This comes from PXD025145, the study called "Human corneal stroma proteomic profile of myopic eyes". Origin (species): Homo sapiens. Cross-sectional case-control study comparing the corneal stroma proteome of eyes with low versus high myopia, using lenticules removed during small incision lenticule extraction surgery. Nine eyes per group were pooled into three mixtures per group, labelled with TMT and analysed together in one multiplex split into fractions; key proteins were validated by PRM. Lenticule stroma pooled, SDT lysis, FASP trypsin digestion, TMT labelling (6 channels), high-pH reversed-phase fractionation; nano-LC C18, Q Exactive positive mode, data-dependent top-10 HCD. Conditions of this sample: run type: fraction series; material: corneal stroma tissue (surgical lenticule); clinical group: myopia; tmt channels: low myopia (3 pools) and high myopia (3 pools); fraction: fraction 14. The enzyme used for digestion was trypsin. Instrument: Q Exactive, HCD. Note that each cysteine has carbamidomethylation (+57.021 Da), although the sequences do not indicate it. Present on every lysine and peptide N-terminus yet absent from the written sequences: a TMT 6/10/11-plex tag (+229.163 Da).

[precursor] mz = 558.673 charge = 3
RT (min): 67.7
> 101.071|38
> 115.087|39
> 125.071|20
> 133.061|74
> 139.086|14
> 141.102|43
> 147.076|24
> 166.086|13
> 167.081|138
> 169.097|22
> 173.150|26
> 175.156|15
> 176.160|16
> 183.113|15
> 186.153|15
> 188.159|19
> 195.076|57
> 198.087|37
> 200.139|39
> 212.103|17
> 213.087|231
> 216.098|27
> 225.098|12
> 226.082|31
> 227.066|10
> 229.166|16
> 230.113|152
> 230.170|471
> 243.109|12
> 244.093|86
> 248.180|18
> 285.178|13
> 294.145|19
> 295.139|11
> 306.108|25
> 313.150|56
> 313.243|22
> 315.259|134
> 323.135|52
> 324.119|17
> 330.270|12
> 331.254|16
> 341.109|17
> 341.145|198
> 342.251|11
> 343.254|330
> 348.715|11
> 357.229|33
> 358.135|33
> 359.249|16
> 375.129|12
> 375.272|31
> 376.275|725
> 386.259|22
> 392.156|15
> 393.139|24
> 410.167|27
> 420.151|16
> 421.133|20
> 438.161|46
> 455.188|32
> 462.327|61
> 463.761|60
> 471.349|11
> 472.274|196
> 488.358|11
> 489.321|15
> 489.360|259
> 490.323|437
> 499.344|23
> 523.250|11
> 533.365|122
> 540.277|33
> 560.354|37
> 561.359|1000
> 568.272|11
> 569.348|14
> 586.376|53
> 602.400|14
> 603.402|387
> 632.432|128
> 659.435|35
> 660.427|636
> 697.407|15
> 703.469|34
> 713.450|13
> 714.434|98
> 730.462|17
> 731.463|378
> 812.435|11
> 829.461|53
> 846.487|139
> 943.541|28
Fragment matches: 376.275 -> y1 +K; 489.360 -> y2 +L; 603.402 -> y3 +N; 846.487 -> y5 +NQ(+0.98); 943.541 -> y6 +P; 472.274 -> y6^2; 343.254 -> b1 +L; 490.323 -> b2 +F; 561.359 -> b3 +A; 660.427 -> b4 +V; 731.463 -> b5 +A; 359.249 -> y1-NH3; 471.349 -> y2-H2O; 586.376 -> y3-NH3; 714.434 -> y4-H2O; 829.461 -> y5-NH3; 463.761 -> y6-NH3^2; 713.450 -> b5-H2O; 315.259 -> a1; 462.327 -> a2; 533.365 -> a3; 632.432 -> a4; 703.469 -> a5; 141.102 -> internal AP-CO; 169.097 -> internal AP; 212.103 -> internal PN; 216.098 -> internal NQ(+0.98)-CO; 244.093 -> internal NQ(+0.98); 341.145 -> internal PNQ(+0.98); 358.135 -> internal NQ(+0.98)N; 455.188 -> internal PNQ(+0.98)N; 568.272 -> internal PNQ(+0.98)NL; 230.170 -> tag ion
Leading candidate: LFAVAPNQ(+0.98)NLK
P(correct): 0.80
Competing matches: LFAVAPN(+0.98)QNLK (prob. 0.15)
These differ only in where the modification sits.
Organism: Homo sapiens; Precursor neutral mass: 1672.997 Da